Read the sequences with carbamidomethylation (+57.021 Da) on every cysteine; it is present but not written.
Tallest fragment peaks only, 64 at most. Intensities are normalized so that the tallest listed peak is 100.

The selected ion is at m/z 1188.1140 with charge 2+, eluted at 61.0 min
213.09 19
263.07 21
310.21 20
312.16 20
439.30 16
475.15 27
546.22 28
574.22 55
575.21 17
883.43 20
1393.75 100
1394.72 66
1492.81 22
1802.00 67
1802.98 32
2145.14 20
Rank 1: M(+15.99)DPDVPLVVPEVNPEAVNSIPK (tentative)
Observed mass: 2374.213 Da
Fragment matches:
y13 1393.75
y17 1802.00
b5 574.22
a5 546.22
b4 475.15
y14 1492.81
b2 263.07
b8 883.43
VPL internal 310.21
PDV internal 312.16
DP internal 213.09

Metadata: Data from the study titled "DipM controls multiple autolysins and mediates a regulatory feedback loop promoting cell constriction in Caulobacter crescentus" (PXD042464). In terms of species, the sample is from Caulobacter vibrioides. Experimental condition: strain: NA1000 derivative; material: cells; extract: anti-FLAG co-immunoprecipitation after formaldehyde crosslinking. Digestion was done with trypsin. Instrument = Q Exactive Plus; fragmentation = HCD.